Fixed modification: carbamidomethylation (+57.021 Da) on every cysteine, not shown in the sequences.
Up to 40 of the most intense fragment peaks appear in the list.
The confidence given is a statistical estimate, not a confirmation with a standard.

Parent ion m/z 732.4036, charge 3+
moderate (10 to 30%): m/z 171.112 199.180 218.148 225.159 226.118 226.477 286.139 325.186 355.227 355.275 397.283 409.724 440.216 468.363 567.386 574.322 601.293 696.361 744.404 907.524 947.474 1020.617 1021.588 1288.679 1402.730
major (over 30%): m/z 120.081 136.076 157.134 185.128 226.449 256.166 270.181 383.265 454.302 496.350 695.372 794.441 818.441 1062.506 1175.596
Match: ALAVDPQVLLLDEPFGALDAK (prob. 99%)
Mass error: +0.2 ppm
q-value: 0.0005
Observed mass: 2194.189 Da
Residues whose order the peaks leave open: A1-L2, V4-Q7, D12-E13, P14-F15, G16-D19, A20-K21
Marked peaks: 818.441: y8; 1062.506: y10; 157.134: a2; 185.128: b2; 794.441: b8; 454.302: internal QVLL; 120.081: imm F; 256.166: b3; 1175.596: y11; 695.372: b7; 1288.679: y12; 325.186: internal PQV; 907.524: b9; 574.322: y6; 226.118: internal PQ; 440.216: internal VDPQ; 409.724: y8 2+; 1020.617: b10; 286.139: internal AVD; 171.112: internal AV; 218.148: y2

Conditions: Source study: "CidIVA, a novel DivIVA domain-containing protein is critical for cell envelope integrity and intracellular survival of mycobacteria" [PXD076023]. The sample: organism: Mycobacterium smegmatis; material: cell lysate immunoprecipitate; treatment: anti-FLAG pull-down; time: 12 h growth. For digestion, trypsin was used. Fragmentation by HCD; spectra measured on orbitrap.